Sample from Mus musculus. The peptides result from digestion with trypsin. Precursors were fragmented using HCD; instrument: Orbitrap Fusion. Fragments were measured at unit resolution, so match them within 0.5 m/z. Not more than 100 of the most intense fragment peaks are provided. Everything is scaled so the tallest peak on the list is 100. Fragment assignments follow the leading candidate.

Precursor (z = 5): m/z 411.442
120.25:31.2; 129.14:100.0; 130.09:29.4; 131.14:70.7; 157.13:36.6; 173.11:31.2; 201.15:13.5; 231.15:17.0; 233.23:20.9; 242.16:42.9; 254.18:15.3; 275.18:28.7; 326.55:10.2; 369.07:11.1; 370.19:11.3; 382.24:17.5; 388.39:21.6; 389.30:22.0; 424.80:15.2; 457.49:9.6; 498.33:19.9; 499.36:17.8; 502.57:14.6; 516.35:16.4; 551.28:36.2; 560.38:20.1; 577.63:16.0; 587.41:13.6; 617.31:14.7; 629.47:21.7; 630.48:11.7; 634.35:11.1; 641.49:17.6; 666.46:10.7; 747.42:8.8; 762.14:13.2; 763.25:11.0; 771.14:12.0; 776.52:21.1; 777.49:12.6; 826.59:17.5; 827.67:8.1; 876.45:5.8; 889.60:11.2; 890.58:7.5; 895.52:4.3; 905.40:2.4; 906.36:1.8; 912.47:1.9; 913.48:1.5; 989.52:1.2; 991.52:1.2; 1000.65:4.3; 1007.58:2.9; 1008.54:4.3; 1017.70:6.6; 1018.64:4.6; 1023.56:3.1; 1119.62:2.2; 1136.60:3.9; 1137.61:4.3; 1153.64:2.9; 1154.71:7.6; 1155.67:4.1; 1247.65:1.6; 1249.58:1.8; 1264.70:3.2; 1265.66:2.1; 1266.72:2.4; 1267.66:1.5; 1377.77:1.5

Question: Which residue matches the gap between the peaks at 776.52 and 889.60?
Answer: It works out to 113.08, which fits leucine or isoleucine (L/I) (residue mass 113.08).

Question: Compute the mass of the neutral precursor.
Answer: Mass (neutral) 2052.174 Da, computed as (m/z − 1.00728) × 5.

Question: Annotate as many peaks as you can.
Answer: 275.18 = y2 | 388.39 = y3 | 516.35 = y4 | 629.47 = y5 | 776.52 = y6 | 889.60 = y7 | 1017.70 = y8 | 1154.71 = y9 | 771.14 = y12(2+) | 201.15 = b2 | 129.14 = y1-H2O | 498.33 = y4-H2O | 1000.65 = y8-NH3 | 1137.61 = y9-NH3 | 762.14 = y12-H2O(2+) | 254.18 = b3-H2O | 173.11 = a2 | 1008.54 = a9 | 120.25 = imm(F) | 630.48 = y5 13C | 777.49 = y6 13C | 890.58 = y7 13C | 1155.67 = y9 13C

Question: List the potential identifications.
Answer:
* LSALQEEKHQLFLQLKK, 99%

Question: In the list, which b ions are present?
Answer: b2.

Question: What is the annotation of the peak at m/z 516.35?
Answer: m/z 516.35 = y4; the last 4 residues (QLKK), charge 1+.